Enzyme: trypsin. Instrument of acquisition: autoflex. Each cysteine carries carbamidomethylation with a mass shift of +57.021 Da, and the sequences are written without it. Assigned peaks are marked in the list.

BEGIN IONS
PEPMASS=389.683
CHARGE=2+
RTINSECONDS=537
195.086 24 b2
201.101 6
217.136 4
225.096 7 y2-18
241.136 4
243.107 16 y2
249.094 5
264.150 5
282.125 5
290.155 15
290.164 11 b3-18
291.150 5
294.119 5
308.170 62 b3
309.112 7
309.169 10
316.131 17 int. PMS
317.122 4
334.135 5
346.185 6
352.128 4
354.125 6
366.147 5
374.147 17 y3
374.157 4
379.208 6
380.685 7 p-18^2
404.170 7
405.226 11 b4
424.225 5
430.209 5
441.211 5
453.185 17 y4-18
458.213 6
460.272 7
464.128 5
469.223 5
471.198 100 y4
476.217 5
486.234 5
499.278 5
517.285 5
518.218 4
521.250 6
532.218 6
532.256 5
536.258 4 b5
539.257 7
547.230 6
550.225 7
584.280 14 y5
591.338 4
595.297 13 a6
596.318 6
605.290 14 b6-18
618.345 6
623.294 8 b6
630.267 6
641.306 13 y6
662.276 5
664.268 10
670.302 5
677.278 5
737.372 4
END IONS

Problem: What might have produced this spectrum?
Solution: HGIPMSH (secure)

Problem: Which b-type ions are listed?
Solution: b2, b3, b4, b5 and b6.